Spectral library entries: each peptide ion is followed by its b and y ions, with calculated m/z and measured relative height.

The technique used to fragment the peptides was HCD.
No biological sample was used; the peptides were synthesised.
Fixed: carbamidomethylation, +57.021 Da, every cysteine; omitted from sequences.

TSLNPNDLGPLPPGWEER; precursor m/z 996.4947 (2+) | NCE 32
[175.119,5] "y1"
[189.087,7] "b2"
[302.171,3] "b3"
[304.162,7] "y2"
[416.214,8] "b4"
[433.204,4] "y3"
[513.267,2] "b5"
[619.283,3] "y4"
[627.310,1] "b6"
[676.305,6] "y5"
[742.337,3] "b7"
[773.358,14] "y6"
[788.891,6] "y14²⁺"
[855.421,3] "b8"
[870.410,100] "y7"
[912.442,3] "b9"
[983.495,3] "y8"
[1080.547,34] "y9"
[1122.579,2] "b11"
[1137.569,55] "y10"
[1250.653,15] "y11"
[1365.680,7] "y12"
[1479.723,3] "y13"
[1576.775,19] "y14"
[1690.818,2] "y15"

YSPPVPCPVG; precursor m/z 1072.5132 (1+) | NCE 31
[272.160,56] "y3"
[348.155,1] "b3"
[432.191,11] "y4"
[445.208,5] "b4"
[529.244,64] "y5"
[544.277,6] "b5"
[628.312,2] "y6"
[725.365,4] "y7"
[801.360,3] "b7"
[822.418,100] "y8"

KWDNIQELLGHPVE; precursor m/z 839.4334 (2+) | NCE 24
[344.182,100] "y3"
[538.262,25] "y5"
[667.846,38] "b11²⁺"
[765.907,50] "b13²⁺"
[1334.685,12] "b11"

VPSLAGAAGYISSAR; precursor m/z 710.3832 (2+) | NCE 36
[175.119,14] "y1"
[197.128,20] "b2"
[246.156,2] "y2"
[284.160,26] "b3"
[333.188,4] "y3"
[397.245,8] "b4"
[420.220,7] "y4"
[468.282,3] "b5"
[512.265,1] "y11²⁺"
[533.304,8] "y5"
[596.340,1] "b7"
[660.849,3] "y14²⁺"
[696.367,7] "y6"
[753.389,38] "y7"
[824.426,46] "y8"
[895.463,24] "y9"
[952.485,100] "y10"
[1023.522,90] "y11"
[1136.606,24] "y12"
[1223.638,49] "y13"
[1320.691,7] "y14"

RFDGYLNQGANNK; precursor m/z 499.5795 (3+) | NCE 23
[261.156,3] "y2"
[316.162,5] "y6²⁺"
[320.148,3] "b5²⁺"
[373.183,10] "y7²⁺"
[375.199,8] "y3"
[376.690,6] "b6²⁺"
[419.204,1] "b3"
[429.725,4] "y8²⁺"
[433.711,5] "b7²⁺"
[446.236,10] "y4"
[476.225,18] "b4"
[497.741,9] "b8²⁺"
[503.257,51] "y5"
[526.251,5] "b9²⁺"
[631.316,18] "y6"
[639.289,100] "b5"
[745.359,20] "y7"
[752.373,39] "b6"
[858.443,2] "y8"
[866.416,14] "b7"

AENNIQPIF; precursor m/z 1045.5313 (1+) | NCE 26
[279.170,12] "y2"
[315.130,5] "b3"
[376.223,34] "y3"
[429.173,37] "b4"
[504.282,50] "y4"
[542.257,100] "b5"
[670.315,84] "b6"
[767.368,11] "b7"
[880.452,23] "b8"